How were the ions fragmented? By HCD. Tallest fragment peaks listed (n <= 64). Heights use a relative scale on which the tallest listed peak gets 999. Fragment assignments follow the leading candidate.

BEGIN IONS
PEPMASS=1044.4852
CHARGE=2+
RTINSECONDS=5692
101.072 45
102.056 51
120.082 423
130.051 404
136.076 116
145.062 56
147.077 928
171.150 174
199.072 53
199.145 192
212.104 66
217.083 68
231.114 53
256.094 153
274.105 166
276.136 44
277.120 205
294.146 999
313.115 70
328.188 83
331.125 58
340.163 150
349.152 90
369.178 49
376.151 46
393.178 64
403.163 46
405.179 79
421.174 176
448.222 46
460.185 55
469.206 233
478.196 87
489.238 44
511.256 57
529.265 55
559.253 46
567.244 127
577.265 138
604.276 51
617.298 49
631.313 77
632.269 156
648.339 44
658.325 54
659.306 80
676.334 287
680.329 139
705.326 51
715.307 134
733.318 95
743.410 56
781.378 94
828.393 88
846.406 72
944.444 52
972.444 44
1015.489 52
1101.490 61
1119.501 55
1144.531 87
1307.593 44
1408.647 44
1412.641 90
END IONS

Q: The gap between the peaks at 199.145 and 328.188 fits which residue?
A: The spacing comes out at 129.043. That corresponds to glutamate (E), residue mass 129.043.

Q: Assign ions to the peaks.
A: 294.146 is y2, 147.077 is y1, 120.082 is imm(F), 130.051 is y1-NH3, 676.334 is b6, 469.206 is internal PNQE, 277.120 is y2-NH3, 199.145 is b2, 421.174 is internal QEY, 171.150 is a2, 274.105 is internal GSE, 632.269 is internal PNQEY, 256.094 is internal GSE-H2O, 340.163 is internal PNQ, 680.329 is y6, 567.244 is y5, 136.076 is imm(Y), 733.318 is internal PNQEYT, 781.378 is y7, 349.152 is internal SNF, 1412.641 is y12, 478.196 is internal ESNF, 1144.531 is b10, 328.188 is b3, 659.306 is b6-NH3, 405.179 is y3-H2O, 313.115 is internal ESN-H2O, 217.083 is internal ES, 212.104 is internal PN, 331.125 is internal ESN, 511.256 is b5-H2O, 145.062 is internal GS, 529.265 is b5, 658.325 is b6-H2O, 199.072 is internal ES-H2O, 1015.489 is b9, 944.444 is y8, 102.056 is imm(E), 403.163 is internal QEY-H2O, 101.072 is imm(Q), 1408.647 is b12, 1307.593 is b11, 648.339 is a6, 276.136 is y2-H2O

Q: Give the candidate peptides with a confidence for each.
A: VVESNFPNQEYTLGSEFQ
Confidence in the match: 0.99

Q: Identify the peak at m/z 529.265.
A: m/z 529.265 corresponds to b5, i.e. the first 5 residues (VVESN), charge 1+.

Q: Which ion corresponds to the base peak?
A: Ion: y2. m/z: 294.146. Corresponds to the last 2 residues (FQ), charge 1+.

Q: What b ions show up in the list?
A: b2, b3, b5, b6, b9, b10, b11 and b12.

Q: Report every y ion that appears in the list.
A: y1, y2, y5, y6, y7, y8 and y12.